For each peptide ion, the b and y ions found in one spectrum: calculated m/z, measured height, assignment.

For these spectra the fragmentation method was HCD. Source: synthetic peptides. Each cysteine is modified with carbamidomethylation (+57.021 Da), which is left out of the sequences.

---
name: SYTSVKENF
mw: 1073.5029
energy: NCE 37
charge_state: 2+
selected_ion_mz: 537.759
mass_to_charge: [166.086, 251.103, 280.129, 352.150, 455.219, 537.267, 538.251, 636.335, 723.367, 795.388, 824.415]
abundance: [0.32, 0.41, 0.07, 0.07, 0.03, 1.00, 0.27, 0.15, 0.17, 0.06, 0.22]
ion: ["y_1", "b_2", "y_2", "b_3", "b_8 2+", "y_4", "b_5", "y_5", "y_6", "b_7", "y_7"]

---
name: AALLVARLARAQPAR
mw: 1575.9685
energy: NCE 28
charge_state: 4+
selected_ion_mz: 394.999
mass_to_charge: [143.081, 172.108, 175.119, 246.156, 256.166, 271.656, 343.209, 346.881, 349.706, 369.250, 370.560, 385.225, 403.583, 440.292, 441.277, 444.614, 471.267, 478.972, 502.651, 542.305, 555.336, 604.870, 661.412, 666.417]
abundance: [0.05, 0.01, 0.01, 0.01, 0.01, 0.01, 0.01, 0.01, 0.01, 0.01, 0.02, 0.01, 0.14, 0.01, 0.40, 0.01, 0.01, 1.00, 0.45, 0.01, 0.01, 0.01, 0.01, 0.01]
ion: ["b_2", "y_3 2+", "y_1", "y_2", "b_3", "y_5 2+", "y_3", "y_9 3+", "y_6 2+", "b_4", "y_10 3+", "y_7 2+", "y_11 3+", "b_9 2+", "y_12 3+", "b_13 3+", "y_4", "y_13 3+", "y_14 3+", "y_5", "y_10 2+", "y_11 2+", "y_12 2+", "b_13 2+"]

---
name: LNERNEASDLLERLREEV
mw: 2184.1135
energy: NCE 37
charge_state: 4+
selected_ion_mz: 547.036
mass_to_charge: [118.086, 228.134, 247.129, 314.164, 357.177, 378.685, 401.233, 465.754, 513.278, 515.233, 522.296, 532.273, 578.838, 610.322, 627.321, 636.351, 645.357, 653.336, 679.867, 691.350, 715.386, 756.363, 770.889, 779.907, 827.401, 836.929, 1029.460]
abundance: [0.02, 0.04, 0.01, 0.01, 0.01, 0.02, 0.07, 0.01, 0.01, 0.01, 0.05, 0.01, 0.44, 0.11, 0.03, 0.12, 0.03, 0.33, 0.42, 1.00, 0.18, 0.05, 0.02, 0.02, 0.01, 0.04, 0.02]
ion: ["y_1", "b_2", "y_2", "b_5 2+", "b_3", "b_6 2+", "y_6 2+", "y_7 2+", "b_4", "b_9 2+", "y_8 2+", "y_4", "y_9 2+", "y_15 3+", "b_5", "y_10 2+", "y_5", "y_16 3+", "y_11 2+", "y_17 3+", "y_12 2+", "b_6", "b_13 2+", "y_13 2+", "b_7", "y_14 2+", "b_9"]

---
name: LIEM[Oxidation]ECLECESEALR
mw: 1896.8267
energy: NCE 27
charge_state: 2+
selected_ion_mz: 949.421
mass_to_charge: [175.119, 227.175, 288.203, 356.218, 359.240, 488.283, 503.253, 575.315, 632.296, 633.776, 698.298, 704.357, 771.815, 792.327, 836.337, 864.388, 892.879, 905.411, 993.431, 1034.453, 1106.515, 1194.484, 1266.545, 1323.526, 1395.588, 1410.559, 1542.623, 1610.638, 1671.666]
abundance: [0.27, 0.28, 0.15, 0.20, 0.28, 0.15, 0.18, 0.38, 0.20, 0.05, 0.03, 0.27, 0.26, 0.22, 0.51, 0.94, 0.09, 0.16, 1.00, 0.16, 0.49, 0.04, 0.59, 0.05, 0.33, 0.01, 0.12, 0.01, 0.09]
ion: ["y_1", "b_2", "y_2", "b_3", "y_3", "y_4", "b_4", "y_5", "b_5", "y_10 2+", "y_11 2+", "y_6", "y_12 2+", "b_6", "y_13 2+", "y_7", "y_14 2+", "b_7", "y_8", "b_8", "y_9", "b_9", "y_10", "b_10", "y_11", "b_11", "y_12", "b_13", "y_13"]